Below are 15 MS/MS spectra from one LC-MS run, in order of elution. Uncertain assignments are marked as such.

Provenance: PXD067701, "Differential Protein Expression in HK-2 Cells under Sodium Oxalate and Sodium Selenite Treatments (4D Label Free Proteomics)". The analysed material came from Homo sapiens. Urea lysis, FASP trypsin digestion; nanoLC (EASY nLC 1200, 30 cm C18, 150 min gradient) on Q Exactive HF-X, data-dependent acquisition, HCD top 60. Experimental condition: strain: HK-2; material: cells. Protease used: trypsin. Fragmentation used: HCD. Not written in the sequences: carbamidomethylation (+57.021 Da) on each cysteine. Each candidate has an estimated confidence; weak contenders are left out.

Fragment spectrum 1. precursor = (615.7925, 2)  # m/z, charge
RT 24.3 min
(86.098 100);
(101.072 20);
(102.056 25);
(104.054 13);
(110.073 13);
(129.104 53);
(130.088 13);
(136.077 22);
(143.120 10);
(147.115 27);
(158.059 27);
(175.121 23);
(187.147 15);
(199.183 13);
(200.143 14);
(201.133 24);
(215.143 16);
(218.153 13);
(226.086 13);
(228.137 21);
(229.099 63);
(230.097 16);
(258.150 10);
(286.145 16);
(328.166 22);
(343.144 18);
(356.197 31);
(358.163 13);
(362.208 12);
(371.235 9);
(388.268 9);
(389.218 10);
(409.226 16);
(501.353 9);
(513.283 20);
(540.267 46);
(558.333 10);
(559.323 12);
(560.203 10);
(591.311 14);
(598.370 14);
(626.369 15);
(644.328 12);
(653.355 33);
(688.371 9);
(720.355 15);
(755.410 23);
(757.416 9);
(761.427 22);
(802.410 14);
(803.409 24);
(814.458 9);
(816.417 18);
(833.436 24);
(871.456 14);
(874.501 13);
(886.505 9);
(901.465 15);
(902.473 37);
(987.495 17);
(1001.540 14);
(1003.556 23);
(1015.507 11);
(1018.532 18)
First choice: ENGNYIMYAR
Estimated confidence: highly likely
Theoretical neutral mass: 1229.5499 Da
Error: +16.7 ppm
Bond coverage: 6 of 9
Protein: Disintegrin and metalloproteinase domain-containing protein 10 (ADAM10, O14672)
Identified fragments:
immonium L/I: 86.098
a1: 102.056
immonium M: 104.054
immonium Y: 136.077
y1: 175.121
b2-H2O: 226.086
y3: 409.226
y4: 540.267
y5: 653.355
y6: 816.417
y8: 987.495
Probably co-isolated: RGDALIEMESEQDVQK/3 at m/z 616.64, with y1 147.115, b5 513.283, b6 626.369, b7 755.410, b9 1015.507

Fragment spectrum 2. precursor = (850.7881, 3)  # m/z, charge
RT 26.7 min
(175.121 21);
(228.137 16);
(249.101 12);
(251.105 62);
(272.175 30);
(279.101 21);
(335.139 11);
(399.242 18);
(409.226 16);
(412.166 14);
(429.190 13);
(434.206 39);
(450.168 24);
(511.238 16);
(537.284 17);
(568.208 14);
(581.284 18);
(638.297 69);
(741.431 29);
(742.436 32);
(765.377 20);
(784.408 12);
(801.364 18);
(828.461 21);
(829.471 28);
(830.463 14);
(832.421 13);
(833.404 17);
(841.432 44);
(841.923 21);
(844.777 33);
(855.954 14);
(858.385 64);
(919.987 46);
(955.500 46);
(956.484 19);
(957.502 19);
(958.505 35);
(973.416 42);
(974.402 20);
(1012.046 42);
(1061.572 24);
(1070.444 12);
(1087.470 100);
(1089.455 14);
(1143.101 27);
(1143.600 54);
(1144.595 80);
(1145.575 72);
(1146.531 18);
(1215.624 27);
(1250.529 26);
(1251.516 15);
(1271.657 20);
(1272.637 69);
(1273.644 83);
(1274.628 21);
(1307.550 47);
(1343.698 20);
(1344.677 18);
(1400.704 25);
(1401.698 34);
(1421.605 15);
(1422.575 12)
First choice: QHYVLAGASGSPGEEVAIRPSTAPR
Estimated confidence: highly likely
Theoretical neutral mass: 2549.2986 Da
Error: +17.2 ppm
Bond coverage: 8 of 24
Protein: Huntingtin-interacting protein 1-related protein (HIP1R, O75146)
Identified fragments:
y1: 175.121
b2-NH3: 249.101
y2: 272.175
b3-NH3: 412.166
b3: 429.190
b4-NH3: 511.238
prec-H2O³⁺: 844.777
y17²⁺: 855.954
y19²⁺: 919.987
y20²⁺: 955.500
y21²⁺: 1012.046
y22²⁺: 1061.572
y23²⁺: 1143.101
y23²⁺ iso1: 1143.600

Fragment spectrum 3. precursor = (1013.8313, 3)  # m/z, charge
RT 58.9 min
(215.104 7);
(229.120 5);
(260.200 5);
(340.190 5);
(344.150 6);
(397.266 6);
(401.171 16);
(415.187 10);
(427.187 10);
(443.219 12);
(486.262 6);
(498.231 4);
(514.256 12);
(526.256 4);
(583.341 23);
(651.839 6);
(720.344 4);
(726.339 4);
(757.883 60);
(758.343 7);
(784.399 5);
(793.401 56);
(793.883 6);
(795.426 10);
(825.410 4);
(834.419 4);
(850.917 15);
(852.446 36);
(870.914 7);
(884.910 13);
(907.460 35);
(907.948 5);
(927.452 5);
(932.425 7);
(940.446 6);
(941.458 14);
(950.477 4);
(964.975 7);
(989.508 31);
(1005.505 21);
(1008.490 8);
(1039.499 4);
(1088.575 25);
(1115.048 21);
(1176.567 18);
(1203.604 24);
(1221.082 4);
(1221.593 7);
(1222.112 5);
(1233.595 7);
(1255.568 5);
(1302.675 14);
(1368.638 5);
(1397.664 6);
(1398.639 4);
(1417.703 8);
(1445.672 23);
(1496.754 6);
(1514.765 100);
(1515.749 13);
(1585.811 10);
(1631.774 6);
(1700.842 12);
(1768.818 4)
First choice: no peptide assigned

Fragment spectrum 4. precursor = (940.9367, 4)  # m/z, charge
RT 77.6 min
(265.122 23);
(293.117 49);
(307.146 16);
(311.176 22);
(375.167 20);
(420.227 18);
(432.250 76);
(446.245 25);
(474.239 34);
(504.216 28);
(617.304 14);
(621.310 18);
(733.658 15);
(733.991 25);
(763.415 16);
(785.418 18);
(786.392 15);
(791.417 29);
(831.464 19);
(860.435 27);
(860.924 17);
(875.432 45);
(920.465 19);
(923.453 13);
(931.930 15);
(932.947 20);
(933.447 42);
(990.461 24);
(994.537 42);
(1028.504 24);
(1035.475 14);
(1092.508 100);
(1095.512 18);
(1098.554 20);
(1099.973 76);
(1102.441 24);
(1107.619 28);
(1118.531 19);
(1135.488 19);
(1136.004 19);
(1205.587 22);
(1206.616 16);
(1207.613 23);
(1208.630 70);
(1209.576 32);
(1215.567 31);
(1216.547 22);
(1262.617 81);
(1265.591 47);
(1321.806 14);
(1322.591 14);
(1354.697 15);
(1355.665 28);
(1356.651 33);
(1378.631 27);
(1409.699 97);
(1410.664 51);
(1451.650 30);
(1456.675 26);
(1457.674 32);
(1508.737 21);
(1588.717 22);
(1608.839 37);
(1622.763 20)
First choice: EGNELYHCVIYLAPGDYHCFHSPTDWTVSHR
Estimated confidence: about even
Identified fragments:
y18³⁺: 733.658
y18³⁺ iso1: 733.991
y6: 785.418
y9: 1098.554
y18²⁺: 1099.973
b9: 1102.441
y19²⁺: 1135.488
b10: 1215.567
b11: 1378.631

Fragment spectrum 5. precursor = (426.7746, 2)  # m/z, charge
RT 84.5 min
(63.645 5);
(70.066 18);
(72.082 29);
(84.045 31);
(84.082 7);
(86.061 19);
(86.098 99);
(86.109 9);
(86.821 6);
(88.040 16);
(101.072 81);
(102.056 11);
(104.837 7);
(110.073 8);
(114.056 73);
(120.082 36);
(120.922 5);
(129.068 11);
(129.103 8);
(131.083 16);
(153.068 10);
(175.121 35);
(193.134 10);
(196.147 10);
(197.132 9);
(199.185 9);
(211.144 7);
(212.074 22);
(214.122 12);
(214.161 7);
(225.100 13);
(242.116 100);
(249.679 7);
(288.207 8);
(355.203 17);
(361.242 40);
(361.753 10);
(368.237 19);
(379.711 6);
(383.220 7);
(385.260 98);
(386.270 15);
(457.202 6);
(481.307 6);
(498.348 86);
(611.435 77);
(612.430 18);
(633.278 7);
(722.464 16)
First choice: [Acetyl]-AQILPIR
Estimated confidence: highly likely
Theoretical neutral mass: 851.5229 Da
Error: +13.8 ppm
Bond coverage: 6 of 6
Protein: Clathrin heavy chain 1 (CLTC, Q00610)
Identified fragments:
immonium P: 70.066
immonium Q-NH3: 84.045
a1: 86.061
immonium L/I: 86.098
immonium Q: 101.072
b1: 114.056
y1: 175.121
a2: 214.122
b2: 242.116
y4²⁺: 249.679
y2: 288.207
b3: 355.203
y3-NH3: 368.237
y3: 385.260
y4: 498.348
y5: 611.435
y6-NH3: 722.464

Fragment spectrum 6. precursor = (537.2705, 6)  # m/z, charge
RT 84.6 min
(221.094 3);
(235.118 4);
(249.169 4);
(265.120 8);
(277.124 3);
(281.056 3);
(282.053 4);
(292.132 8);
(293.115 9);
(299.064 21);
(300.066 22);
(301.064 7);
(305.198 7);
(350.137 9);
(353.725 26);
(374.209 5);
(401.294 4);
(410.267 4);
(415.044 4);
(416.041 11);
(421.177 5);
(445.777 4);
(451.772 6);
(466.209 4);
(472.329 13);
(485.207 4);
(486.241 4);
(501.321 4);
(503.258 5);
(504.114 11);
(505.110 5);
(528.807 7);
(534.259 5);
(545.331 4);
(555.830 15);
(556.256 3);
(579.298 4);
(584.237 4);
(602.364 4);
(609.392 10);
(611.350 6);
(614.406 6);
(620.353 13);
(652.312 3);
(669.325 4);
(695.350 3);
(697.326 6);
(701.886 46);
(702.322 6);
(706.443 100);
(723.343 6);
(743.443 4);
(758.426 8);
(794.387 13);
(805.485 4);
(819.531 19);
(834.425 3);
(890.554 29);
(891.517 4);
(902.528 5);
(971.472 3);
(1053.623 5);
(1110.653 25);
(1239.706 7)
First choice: unassigned

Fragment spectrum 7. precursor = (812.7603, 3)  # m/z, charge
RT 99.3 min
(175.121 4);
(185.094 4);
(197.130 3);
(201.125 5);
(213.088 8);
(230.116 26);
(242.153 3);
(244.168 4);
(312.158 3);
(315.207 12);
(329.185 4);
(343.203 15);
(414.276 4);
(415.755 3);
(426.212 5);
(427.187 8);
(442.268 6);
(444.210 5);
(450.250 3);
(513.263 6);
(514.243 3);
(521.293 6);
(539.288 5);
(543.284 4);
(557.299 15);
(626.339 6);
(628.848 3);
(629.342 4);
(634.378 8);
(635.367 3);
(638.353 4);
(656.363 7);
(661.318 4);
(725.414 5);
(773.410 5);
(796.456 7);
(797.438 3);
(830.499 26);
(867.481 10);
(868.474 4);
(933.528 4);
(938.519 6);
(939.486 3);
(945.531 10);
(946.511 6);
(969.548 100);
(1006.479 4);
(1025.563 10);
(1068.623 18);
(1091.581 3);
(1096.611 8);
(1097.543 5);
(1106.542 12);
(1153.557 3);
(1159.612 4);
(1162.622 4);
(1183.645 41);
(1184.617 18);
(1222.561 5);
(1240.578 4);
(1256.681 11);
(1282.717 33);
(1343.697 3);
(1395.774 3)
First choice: none found
Seems to contain ions of: KNFESLSEAFSVASAAAVLSHNR/3 at m/z 812.43, with y1 175.121, y5 626.339, y8 867.481, y9 938.519, b9 1006.479, b10 1153.557, b11 1240.578

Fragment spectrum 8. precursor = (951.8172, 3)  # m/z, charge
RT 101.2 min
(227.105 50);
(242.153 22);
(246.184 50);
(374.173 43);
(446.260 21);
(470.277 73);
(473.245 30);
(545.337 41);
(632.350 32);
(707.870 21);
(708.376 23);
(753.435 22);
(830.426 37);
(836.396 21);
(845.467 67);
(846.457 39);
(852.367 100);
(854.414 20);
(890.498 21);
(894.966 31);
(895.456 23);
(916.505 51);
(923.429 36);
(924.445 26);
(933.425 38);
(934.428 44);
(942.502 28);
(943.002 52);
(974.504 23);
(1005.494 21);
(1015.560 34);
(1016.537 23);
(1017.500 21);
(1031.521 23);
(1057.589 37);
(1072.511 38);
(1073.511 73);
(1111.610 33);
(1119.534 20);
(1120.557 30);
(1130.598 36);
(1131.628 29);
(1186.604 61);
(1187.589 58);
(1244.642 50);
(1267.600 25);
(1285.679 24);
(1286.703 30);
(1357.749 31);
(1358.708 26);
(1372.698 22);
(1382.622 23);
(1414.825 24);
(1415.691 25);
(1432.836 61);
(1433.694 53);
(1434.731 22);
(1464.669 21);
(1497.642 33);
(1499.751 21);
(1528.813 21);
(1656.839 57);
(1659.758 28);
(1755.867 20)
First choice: QGWTVLHEAVSTGDPEMVYTVLQHR
Estimated confidence: about even
Identified fragments:
y6: 753.435
b16²⁺: 854.414
y7: 916.505
b8-NH3: 934.428
b9-NH3: 1005.494
y8: 1015.560
y11: 1372.698
b14-NH3: 1464.669

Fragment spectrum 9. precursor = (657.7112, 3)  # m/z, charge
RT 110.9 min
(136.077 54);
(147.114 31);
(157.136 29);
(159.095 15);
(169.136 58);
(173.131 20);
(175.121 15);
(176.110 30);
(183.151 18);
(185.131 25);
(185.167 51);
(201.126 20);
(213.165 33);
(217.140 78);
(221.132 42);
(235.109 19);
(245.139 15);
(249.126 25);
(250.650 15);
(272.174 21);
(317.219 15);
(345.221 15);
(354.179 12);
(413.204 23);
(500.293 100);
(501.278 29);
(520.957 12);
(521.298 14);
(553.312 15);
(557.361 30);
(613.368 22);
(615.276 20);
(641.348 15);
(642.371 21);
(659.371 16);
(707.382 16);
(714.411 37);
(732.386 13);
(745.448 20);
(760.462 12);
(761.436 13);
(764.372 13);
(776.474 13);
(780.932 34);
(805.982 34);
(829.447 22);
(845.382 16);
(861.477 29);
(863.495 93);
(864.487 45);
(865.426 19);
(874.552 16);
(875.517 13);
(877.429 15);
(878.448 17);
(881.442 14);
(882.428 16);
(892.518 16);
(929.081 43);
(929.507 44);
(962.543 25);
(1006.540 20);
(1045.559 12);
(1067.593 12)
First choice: not identified

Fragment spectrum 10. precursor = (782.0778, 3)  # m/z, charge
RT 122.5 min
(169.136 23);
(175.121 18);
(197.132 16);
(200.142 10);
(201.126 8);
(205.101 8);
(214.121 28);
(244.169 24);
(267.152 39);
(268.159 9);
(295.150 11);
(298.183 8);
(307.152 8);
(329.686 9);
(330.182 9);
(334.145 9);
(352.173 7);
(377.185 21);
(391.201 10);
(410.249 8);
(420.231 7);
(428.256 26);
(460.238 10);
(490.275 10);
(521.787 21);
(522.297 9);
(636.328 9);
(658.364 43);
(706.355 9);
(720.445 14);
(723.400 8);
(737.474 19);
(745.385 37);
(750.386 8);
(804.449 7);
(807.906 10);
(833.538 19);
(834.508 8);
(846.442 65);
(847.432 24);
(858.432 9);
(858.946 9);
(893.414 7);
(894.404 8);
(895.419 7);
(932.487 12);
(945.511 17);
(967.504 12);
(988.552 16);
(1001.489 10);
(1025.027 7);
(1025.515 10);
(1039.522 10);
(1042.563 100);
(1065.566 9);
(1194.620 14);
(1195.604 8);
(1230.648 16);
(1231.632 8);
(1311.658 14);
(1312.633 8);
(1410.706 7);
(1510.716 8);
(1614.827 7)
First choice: unassigned

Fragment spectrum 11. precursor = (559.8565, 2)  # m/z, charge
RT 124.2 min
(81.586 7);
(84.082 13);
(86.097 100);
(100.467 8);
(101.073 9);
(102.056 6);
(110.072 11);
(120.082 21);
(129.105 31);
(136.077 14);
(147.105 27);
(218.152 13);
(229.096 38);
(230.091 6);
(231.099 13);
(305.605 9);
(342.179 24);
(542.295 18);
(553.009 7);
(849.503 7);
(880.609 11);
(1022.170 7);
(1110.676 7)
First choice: no confident match

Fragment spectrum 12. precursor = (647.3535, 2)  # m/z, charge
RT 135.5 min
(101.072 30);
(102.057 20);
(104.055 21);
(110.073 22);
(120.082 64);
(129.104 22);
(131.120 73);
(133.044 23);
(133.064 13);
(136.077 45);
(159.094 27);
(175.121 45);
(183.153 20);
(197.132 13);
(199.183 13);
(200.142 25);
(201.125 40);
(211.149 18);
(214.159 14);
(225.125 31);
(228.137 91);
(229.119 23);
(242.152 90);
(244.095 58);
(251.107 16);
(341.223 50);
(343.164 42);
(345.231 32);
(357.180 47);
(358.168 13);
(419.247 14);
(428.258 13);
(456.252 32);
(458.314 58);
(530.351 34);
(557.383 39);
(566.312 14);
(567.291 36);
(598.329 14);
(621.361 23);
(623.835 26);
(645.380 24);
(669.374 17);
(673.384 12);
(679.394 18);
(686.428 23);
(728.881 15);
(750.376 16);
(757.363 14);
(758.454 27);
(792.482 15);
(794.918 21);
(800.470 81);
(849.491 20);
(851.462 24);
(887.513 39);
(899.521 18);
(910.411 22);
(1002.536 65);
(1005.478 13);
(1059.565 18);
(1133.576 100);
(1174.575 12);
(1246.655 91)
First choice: EDSLGILFPFR
Estimated confidence: highly likely
Theoretical neutral mass: 1292.6765 Da
Error: +12.3 ppm
Bond coverage: 6 of 10
Protein: Sal-like protein 1 (SALL1, Q9NSC2)
Identified fragments:
a1: 102.057
immonium F: 120.082
y1: 175.121
y3: 419.247
y4: 566.312
y5: 679.394
y6: 792.482
y7: 849.491
Probably co-isolated: LNIISNLDCVNEVIGIR/3 at m/z 648.03, with b2 228.137, b3 341.223, y4 458.314, y5 557.383, y6 686.428, y7 800.470, y9 1059.565

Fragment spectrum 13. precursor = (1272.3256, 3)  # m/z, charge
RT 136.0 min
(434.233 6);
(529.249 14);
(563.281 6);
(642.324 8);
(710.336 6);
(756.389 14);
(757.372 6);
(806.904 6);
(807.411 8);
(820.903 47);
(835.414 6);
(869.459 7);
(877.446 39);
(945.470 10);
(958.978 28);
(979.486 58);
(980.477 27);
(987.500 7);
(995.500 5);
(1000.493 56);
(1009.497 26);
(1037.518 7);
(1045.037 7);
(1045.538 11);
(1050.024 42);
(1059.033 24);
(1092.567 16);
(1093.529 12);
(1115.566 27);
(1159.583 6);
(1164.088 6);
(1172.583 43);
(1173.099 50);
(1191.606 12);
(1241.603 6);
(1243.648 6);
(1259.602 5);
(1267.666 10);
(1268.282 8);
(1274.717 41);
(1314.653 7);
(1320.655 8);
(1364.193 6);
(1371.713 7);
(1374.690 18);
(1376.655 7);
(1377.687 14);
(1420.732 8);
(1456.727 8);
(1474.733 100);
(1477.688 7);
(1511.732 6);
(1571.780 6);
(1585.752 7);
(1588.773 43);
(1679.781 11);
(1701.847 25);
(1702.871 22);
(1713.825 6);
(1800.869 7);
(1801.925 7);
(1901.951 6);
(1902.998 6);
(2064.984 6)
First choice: not identified

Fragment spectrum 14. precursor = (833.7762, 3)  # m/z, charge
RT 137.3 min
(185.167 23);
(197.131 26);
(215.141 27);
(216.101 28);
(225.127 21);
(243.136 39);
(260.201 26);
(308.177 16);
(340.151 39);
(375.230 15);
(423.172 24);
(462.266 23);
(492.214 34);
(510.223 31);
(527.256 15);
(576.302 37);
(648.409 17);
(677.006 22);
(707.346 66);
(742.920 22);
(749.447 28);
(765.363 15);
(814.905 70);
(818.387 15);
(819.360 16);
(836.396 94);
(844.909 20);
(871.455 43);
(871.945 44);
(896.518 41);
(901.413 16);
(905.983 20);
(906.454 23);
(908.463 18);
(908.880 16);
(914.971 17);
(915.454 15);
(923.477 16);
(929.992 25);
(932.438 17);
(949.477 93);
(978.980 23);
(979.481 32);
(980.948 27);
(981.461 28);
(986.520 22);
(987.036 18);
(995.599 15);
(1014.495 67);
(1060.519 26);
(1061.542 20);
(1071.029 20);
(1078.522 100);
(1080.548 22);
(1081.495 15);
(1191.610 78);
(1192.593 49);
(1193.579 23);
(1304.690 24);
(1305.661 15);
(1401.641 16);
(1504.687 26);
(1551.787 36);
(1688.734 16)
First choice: [Gln->pyro-Glu]-QLDSTIGIHPVCAEVFTTLSVTK
Estimated confidence: highly likely
Theoretical neutral mass: 2498.2727 Da
Error: +13.6 ppm
Bond coverage: 8 of 22
Protein: Thioredoxin reductase 1, cytoplasmic (TXNRD1, Q16881)
Identified fragments:
a2: 197.131
b2: 225.127
b3: 340.151
y7²⁺: 375.230
b5-H2O: 510.223
y7: 749.447
y8: 896.518
y17²⁺: 929.992
y18²⁺: 986.520
b14: 1504.687
y14: 1551.787

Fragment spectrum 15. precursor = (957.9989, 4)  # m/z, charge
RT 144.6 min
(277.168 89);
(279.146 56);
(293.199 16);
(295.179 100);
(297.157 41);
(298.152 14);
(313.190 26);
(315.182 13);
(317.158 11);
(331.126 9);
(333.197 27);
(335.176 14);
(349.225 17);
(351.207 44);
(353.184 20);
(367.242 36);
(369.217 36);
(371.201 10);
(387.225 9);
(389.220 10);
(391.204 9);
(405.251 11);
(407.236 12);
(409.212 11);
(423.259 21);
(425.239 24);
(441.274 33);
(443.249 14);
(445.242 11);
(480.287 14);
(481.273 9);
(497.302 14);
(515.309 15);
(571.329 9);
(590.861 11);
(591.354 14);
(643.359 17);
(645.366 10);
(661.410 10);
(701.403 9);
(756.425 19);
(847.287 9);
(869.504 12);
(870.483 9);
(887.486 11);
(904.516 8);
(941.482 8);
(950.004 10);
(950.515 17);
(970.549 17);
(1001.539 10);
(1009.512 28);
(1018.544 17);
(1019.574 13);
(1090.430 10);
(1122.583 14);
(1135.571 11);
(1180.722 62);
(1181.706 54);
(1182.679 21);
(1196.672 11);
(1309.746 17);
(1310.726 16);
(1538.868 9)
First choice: VLSLYNTINPEASASPCCVSQDLEPLTILYYIGK
Estimated confidence: about even
Identified fragments:
y4: 480.287
y10²⁺: 590.861
y6: 756.425
y7: 869.504
b8-NH3: 887.486
b8: 904.516
y8: 970.549
b9-NH3: 1001.539
b9: 1018.544
y11: 1309.746